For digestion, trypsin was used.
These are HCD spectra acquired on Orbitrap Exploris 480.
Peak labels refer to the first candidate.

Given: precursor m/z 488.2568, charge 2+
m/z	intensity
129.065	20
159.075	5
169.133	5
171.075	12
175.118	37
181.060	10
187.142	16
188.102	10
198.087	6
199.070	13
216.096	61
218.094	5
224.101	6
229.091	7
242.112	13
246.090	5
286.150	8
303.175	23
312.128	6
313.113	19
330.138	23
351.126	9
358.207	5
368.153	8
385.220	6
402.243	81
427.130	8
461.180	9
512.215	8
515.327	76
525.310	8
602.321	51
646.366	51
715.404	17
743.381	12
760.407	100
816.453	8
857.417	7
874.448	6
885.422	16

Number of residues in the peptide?
Residue count: 8.

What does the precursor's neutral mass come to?
Subtract 1.00728 from the m/z and multiply the result by 2: 974.499 Da.

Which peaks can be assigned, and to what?
- y1 +R, 175.118
- y2 +Q, 303.175
- y3 +V, 402.243
- y4 +I, 515.327
- y5 +M, 646.366
- y6 +N, 760.407
- y7 +N, 874.448
- b2 +TN, 216.096
- b3 +N, 330.138
- b4 +M, 461.180
- y2-NH3, 286.150
- y3-NH3, 385.220
- y6-NH3, 743.381
- y7-NH3, 857.417
- b2-H2O, 198.087
- b2-NH3, 199.070
- b3-H2O, 312.128
- b3-NH3, 313.113
- a2, 188.102
- int(NM-CO), 218.094
- int(NN), 229.091
- int(NM), 246.090

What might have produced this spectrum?
TNNMIVQR, probability 99%

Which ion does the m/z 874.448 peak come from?
The ion at m/z 874.448 is y7, corresponding to the last 7 residues (NNMIVQR), charge 1+.

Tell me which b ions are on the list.
b2, b3 and b4.